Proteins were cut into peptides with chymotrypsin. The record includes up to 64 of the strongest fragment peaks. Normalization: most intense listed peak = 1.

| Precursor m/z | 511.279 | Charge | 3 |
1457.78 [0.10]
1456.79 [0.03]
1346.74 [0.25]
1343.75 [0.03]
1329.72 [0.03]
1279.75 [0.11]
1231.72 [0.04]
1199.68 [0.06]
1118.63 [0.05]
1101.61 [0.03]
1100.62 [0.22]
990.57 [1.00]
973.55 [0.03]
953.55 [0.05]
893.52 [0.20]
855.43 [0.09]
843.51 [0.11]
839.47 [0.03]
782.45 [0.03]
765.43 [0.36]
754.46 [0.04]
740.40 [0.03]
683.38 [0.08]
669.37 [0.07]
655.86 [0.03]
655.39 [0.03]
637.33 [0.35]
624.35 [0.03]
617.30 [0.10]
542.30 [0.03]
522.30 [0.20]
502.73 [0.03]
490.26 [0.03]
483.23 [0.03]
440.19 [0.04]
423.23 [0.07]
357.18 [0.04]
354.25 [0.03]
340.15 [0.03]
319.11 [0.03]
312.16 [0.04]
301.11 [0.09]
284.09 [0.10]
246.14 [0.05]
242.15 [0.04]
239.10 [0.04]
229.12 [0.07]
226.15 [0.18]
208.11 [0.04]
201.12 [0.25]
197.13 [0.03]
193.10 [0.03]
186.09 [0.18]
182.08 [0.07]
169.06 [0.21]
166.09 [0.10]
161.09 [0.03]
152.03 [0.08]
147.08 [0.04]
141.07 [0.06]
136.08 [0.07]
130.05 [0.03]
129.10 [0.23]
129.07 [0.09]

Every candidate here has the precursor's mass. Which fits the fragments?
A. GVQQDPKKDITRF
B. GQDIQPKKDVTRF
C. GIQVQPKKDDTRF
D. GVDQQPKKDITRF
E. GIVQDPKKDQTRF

The answer is B.

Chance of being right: 99%
Identified fragments:
ion	m/z
y1	166.09
b2-17	169.06
b2	186.09
internal VT	201.12
internal PK	226.15
internal DI	229.12
internal IQ	242.15
b3-17	284.09
b3	301.11
internal PKK	354.25
internal QDI	357.18
y3	423.23
y4	522.30
y5	637.33
y6	765.43
y7	893.52
y8-17	973.55
y8	990.57
y9-18	1100.62
y9-17	1101.61
y9	1118.63
y10	1231.72
y11-17	1329.72
y11	1346.74
y12-18	1456.79
y12-17	1457.78